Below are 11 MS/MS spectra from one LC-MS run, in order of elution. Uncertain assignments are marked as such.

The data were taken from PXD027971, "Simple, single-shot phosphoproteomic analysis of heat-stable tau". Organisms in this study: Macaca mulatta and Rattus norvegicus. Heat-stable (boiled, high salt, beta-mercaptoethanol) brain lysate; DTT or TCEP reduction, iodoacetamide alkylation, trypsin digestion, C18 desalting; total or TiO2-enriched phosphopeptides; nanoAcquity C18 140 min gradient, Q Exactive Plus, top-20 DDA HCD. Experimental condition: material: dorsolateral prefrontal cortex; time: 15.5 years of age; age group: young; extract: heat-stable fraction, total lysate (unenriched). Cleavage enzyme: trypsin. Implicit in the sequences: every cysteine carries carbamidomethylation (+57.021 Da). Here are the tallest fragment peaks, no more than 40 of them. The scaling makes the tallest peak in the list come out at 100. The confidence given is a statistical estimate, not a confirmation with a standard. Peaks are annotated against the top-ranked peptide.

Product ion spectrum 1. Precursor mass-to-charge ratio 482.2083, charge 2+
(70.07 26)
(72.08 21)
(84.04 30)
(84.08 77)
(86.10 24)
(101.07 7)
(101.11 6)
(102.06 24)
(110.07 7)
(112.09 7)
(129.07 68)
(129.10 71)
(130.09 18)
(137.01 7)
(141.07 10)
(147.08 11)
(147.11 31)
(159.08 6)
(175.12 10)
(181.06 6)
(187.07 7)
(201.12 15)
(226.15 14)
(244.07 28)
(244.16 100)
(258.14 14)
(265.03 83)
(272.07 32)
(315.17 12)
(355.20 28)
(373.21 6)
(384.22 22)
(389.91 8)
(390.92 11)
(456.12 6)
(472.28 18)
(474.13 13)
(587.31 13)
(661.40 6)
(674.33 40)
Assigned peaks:
mz,ion
70.07,imm P
72.08,imm V
84.04,imm E-H2O
84.08,imm K-NH3
101.11,imm K
102.06,a1
129.10,y1-H2O
130.09,y1-NH3
147.11,y1
226.15,y2-H2O
244.16,y2
272.07,b2-H2O
355.20,y3-H2O
373.21,y3
472.28,y4
474.13,b4-H2O
587.31,y5
674.33,y6
Candidates: {"ECSDVQ(deam)PK": "confident, 99%"}
Mods: deamidation on Q6 | Cleavages seen: 6 of 7

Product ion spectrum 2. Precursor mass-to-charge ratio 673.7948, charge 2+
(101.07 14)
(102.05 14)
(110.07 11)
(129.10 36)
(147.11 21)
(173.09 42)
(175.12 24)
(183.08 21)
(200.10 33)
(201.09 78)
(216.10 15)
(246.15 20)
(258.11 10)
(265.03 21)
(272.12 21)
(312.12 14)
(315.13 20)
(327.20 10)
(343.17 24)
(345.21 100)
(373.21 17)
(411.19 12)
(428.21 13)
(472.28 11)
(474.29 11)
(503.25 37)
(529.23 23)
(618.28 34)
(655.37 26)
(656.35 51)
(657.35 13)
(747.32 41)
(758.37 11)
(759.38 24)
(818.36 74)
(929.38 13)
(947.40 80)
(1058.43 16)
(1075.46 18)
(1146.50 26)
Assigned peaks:
mz,ion
101.07,imm Q
102.05,imm E
173.09,a2
175.12,y1
183.08,b2-H2O
200.10,internal AQ
201.09,b2
246.15,y2
258.11,internal QE
272.12,b3
503.25,y4
529.23,b5
618.28,y5
747.32,y6
818.36,y7
929.38,y8-H2O
947.40,y8
1058.43,y9-NH3
1075.46,y9
1146.50,y10
Candidates: {"AEAQEAEDQQ(deam)AR": "tentative, 55%", "AEAQEAEDQ(deam)QAR": "tentative, 40%"}
These differ only in where the modification sits.

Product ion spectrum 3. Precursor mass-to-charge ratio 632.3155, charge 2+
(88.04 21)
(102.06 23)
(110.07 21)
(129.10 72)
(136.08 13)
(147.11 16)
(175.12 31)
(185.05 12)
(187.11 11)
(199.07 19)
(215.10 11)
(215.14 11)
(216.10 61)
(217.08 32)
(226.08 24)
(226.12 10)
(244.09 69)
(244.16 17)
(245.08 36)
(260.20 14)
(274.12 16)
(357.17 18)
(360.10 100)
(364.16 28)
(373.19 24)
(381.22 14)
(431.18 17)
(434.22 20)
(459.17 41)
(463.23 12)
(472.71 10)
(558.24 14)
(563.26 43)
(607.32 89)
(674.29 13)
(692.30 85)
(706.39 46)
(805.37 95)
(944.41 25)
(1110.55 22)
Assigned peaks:
mz,ion
88.04,a1
102.06,imm E
110.07,imm H
129.10,y1-H2O
147.11,y1
217.08,a2
244.16,y2
245.08,b2
360.10,b3
364.16,internal PEH
381.22,y3
431.18,a4
459.17,b4
463.23,internal VPEH
558.24,b5
607.32,y5
706.39,y6
Candidates: {"DQ(deam)DVVVPEHPK": "confident, 98%"}
Mods: deamidation on Q2 | Cleavages seen: 8 of 10

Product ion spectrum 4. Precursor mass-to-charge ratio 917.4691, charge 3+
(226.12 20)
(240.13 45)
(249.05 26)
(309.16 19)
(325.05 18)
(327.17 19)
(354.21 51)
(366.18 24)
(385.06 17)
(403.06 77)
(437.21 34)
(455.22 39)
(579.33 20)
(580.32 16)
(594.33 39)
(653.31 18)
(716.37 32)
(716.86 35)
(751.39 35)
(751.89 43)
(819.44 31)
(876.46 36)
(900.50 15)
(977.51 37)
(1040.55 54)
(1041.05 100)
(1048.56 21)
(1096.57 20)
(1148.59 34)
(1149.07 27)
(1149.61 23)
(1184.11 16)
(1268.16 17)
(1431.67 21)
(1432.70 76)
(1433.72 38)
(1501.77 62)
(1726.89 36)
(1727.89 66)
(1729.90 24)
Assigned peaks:
mz,ion
226.12,internal PQ
240.13,internal APA
327.17,internal SAPA
354.21,internal KPQ
366.18,b5-H2O
437.21,b6-H2O
455.22,b6
579.33,internal PAGKPQ
594.33,y6
751.39,y16++
751.89,y16++ iso1
819.44,y8
876.46,y9
977.51,y10
1040.55,y22++
1041.05,y22++ iso1
1048.56,y11
1096.57,y23-NH3++
1148.59,y24++
1149.61,y12
1184.11,y25++
1268.16,y27++
1501.77,y16
1726.89,y18
1727.89,y18 iso1
Candidates: {"GSAPAASQ(deam)PAGKPQPGPTTATGPQPAGPPR": "tentative, 50%", "GSAPAASQPAGKPQ(deam)PGPTTATGPQPAGPPR": "doubtful, 30%", "anything else": "doubtful, 20%"}
These differ only in where the modification sits.

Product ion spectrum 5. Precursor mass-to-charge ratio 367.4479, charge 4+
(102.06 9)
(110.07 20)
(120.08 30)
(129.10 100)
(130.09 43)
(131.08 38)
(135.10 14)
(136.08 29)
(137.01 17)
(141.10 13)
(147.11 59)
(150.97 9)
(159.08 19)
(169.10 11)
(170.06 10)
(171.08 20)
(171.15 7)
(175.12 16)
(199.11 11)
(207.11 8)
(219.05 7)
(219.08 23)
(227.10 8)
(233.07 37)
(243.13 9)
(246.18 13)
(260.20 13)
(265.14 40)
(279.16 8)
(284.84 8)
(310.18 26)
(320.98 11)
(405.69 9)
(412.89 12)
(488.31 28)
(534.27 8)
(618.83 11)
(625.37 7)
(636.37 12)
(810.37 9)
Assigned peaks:
mz,ion
102.06,imm E
110.07,imm H
129.10,y1-H2O
130.09,y1-NH3
131.08,a2
147.11,y1
159.08,b2
260.20,y2
412.89,y10+++
488.31,y4
618.83,y10++
625.37,y5
Candidates: {"ASAPEEQKHDLLK isolated at M+1": "confident, 99%"}
Mods: none | Cleavages seen: 6 of 12

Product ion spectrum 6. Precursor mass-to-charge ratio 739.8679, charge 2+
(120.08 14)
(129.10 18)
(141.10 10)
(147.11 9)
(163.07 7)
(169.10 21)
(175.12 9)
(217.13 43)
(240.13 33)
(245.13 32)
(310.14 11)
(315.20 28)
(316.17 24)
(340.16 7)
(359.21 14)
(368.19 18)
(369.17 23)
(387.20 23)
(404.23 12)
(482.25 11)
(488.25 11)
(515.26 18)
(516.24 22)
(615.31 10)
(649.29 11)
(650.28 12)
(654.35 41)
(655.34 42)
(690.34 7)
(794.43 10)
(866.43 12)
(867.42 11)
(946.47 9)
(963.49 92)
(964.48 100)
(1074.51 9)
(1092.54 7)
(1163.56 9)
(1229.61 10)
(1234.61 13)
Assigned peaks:
mz,ion
120.08,imm F
129.10,y1-H2O
141.10,internal PA-CO
147.11,y1
169.10,internal PA
217.13,a2
240.13,internal PAA
245.13,b2
310.14,internal PPD
315.20,y3
316.17,b3
340.16,internal PNQ
359.21,a4
369.17,internal PAAQ(deam)
387.20,b4
482.25,y9++
488.25,a5
516.24,b5
649.29,internal PPDPNQ
654.35,y6
866.43,y8
946.47,y9-NH3
963.49,y9
1074.51,y10-H2O
1163.56,y11
1234.61,y12
Candidates: {"FPAAQ(deam)PPDPNQPAK": "fairly confident, 95%"}
Mods: deamidation on Q5 | Cleavages seen: 8 of 13

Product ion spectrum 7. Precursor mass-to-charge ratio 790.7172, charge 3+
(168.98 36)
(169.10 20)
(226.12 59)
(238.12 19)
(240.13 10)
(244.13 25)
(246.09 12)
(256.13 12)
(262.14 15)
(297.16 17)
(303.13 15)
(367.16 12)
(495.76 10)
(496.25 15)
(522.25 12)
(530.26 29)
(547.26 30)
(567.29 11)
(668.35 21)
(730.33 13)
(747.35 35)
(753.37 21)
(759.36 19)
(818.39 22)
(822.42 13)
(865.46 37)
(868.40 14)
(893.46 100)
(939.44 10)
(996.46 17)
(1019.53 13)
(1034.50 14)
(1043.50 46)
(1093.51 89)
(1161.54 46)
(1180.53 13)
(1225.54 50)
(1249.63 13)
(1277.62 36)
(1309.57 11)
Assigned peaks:
mz,ion
226.12,internal PGA
238.12,internal GTP-H2O
240.13,internal APA
256.13,internal GTP
297.16,internal GAPA
495.76,b12++
547.26,y11++
567.29,b7
668.35,b8
730.33,y15-H2O++
753.37,y7
822.42,b10
865.46,a11
868.40,y8
893.46,b11
939.44,y9
996.46,y10
1093.51,y11
1249.63,a15
1277.62,b15
1309.57,y13
Candidates: {"AGARPGGTPGAPASQ(deam)PGADGESVFSK": "fairly confident, 85%", "anything else": "doubtful, 15%"}
Mods: deamidation on Q15 | Cleavages seen: 11 of 25

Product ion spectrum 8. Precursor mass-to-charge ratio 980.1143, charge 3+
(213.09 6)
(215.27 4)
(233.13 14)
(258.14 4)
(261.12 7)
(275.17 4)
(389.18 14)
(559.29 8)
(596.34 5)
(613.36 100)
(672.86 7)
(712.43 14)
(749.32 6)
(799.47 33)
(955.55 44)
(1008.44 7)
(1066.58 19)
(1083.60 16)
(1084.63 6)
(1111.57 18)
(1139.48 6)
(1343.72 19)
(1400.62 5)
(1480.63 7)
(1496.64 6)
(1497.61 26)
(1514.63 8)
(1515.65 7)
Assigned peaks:
mz,ion
213.09,internal PD
233.13,internal PY-CO
258.14,y2-NH3
261.12,internal PY
275.17,y2
389.18,internal PYQ
596.34,y5-NH3
613.36,y5
712.43,y6
799.47,y7
955.55,y9
1066.58,y10-NH3
1083.60,y10
1343.72,y12
1496.64,b13-H3PO4
Candidates: {"QQAHKEESS(ph)PDYNPYQGVSVPLQQK isolated at M+1": "leaning, 70%", "QQAHKEES(ph)SPDYNPYQGVSVPLQQK isolated at M+1": "doubtful, 20%", "anything else": "doubtful, 10%"}
These differ only in where the modification sits.

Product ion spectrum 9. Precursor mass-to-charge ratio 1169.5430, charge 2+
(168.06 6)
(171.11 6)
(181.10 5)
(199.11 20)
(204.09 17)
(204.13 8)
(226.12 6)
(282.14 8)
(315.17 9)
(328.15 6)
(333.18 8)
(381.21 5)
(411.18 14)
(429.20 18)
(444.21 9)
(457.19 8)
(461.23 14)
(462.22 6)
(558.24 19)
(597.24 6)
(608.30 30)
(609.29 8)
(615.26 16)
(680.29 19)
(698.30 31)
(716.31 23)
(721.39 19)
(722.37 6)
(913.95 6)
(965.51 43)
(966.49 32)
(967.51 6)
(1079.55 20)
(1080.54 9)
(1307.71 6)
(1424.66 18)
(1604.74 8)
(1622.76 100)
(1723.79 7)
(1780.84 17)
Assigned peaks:
mz,ion
171.11,a2
181.10,b2-H2O
199.11,b2
204.13,y2
282.14,b3-H2O
315.17,y3-H2O
328.15,internal PTE
333.18,y3
411.18,b4-H2O
429.20,b4
444.21,y4-NH3
457.19,internal PTEE
461.23,y4
558.24,b5
597.24,b6-H2O
608.30,y5
615.26,b6
698.30,b7-H2O
716.31,b7
721.39,y6
965.51,y8
1080.54,y9
1424.66,y12
1622.76,y14
1780.84,y16
Candidates: {"TPTEEGTPTSEQN(deam)PFLFQEGK": "tentative, 55%", "TPTEEGTPTSEQ(deam)NPFLFQEGK": "tentative, 40%"}
These differ only in where the modification sits.

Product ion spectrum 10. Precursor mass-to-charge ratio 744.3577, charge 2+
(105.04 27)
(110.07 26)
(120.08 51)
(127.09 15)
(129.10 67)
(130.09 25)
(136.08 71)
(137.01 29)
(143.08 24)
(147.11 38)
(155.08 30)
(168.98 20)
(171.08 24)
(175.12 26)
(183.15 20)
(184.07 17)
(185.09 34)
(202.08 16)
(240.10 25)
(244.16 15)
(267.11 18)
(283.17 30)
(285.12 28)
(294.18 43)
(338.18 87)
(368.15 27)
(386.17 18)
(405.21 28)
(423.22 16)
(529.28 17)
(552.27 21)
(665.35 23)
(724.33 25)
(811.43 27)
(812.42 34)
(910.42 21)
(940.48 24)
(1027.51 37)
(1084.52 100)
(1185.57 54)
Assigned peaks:
mz,ion
120.08,imm F
129.10,y1-H2O
130.09,y1-NH3
147.11,y1
184.07,b3-H2O
202.08,b3
285.12,b4-H2O
294.18,y2
386.17,b5-H2O
405.21,y3-H2O
423.22,y3
552.27,y4
665.35,y5
812.42,y6
940.48,y7
1027.51,y8
1084.52,y9
1185.57,y10
Candidates: {"GGSTTGSQFLEQ(deam)FK": "confident, 99%"}
Mods: deamidation on Q12 | Cleavages seen: 11 of 13

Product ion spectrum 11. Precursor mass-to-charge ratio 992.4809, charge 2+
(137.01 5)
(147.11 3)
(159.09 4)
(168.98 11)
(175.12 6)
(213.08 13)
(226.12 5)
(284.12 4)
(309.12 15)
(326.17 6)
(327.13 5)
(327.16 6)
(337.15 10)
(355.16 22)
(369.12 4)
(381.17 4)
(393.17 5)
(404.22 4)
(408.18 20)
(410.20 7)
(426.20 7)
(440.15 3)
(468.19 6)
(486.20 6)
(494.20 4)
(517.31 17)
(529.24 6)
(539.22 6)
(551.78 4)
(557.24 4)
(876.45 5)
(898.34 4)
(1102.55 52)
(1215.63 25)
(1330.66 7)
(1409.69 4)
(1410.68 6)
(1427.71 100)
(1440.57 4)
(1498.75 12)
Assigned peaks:
mz,ion
175.12,y1
213.08,internal PD
284.12,internal APD
326.17,internal PDL
327.16,a4
337.15,b4-H2O
355.16,b4
404.22,y4
468.19,b5-H2O
486.20,b5
517.31,y5
529.24,a6
539.22,b6-H2O
551.78,y10++
557.24,b6
876.45,y8
1102.55,y10
1215.63,y11
1330.66,y12
1409.69,y13-H2O
1410.68,y13-NH3
1427.71,y13
1498.75,y14
Candidates: {"N(-nh3)GTVMAPDLPEMLDLAGTR": "leaning, 70%", "anything else": "doubtful, 30%"}